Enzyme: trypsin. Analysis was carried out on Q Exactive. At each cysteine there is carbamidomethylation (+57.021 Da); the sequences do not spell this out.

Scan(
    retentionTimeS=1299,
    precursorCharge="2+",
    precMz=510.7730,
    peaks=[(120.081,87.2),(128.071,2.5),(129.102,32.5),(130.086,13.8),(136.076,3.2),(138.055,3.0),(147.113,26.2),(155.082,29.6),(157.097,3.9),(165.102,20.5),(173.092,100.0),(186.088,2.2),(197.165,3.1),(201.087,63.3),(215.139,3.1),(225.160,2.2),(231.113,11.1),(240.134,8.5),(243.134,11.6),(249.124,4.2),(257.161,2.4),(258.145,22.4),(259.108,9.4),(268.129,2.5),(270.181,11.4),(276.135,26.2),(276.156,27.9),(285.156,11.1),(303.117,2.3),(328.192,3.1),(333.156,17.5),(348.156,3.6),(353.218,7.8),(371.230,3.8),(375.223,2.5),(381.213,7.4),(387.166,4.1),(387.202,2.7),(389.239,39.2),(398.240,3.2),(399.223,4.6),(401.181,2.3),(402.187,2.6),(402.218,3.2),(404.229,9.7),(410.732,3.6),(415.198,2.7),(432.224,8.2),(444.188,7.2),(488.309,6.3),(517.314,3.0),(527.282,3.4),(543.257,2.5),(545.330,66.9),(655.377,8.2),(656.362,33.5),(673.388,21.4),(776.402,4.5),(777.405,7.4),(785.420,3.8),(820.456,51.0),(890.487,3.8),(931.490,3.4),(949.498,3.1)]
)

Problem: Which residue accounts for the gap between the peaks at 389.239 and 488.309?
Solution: The gap equals 99.070 and corresponds to valine (V), which has a residue mass of 99.068.

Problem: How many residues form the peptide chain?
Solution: The peptide has 9 residues.

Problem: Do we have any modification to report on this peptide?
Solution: No modifications to list.

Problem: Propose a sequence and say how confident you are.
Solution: AEFQGVLEK (0.99)

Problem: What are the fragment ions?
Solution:
| m/z | ion |
|---|---|
| 120.081 | imm F |
| 129.102 | y1-H2O |
| 130.086 | y1-NH3 |
| 147.113 | y1 |
| 157.097 | internal GV |
| 173.092 | a2 |
| 186.088 | internal QG |
| 201.087 | b2 |
| 215.139 | internal LE-CO |
| 243.134 | internal LE |
| 258.145 | y2-H2O |
| 270.181 | internal GVL |
| 276.135 | internal FQ |
| 276.156 | y2 |
| 285.156 | internal QGV |
| 328.192 | y6-H2O(2+) |
| 333.156 | internal FQG |
| 348.156 | b3 |
| 371.230 | y3-H2O |
| 389.239 | y3 |
| 398.240 | internal QGVL |
| 399.223 | internal GVLE |
| 402.218 | y7-NH3(2+) |
| 410.732 | y7(2+) |
| 432.224 | internal FQGV |
| 488.309 | y4 |
| 545.330 | y5 |
| 655.377 | y6-H2O |
| 656.362 | y6-NH3 |
| 673.388 | y6 |
| 820.456 | y7 |
| 931.490 | y8-H2O |
| 949.498 | y8 |

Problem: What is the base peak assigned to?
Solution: The identity of the m/z 173.092 peak is a2: the first 2 residues (AE), charge 1+, minus CO.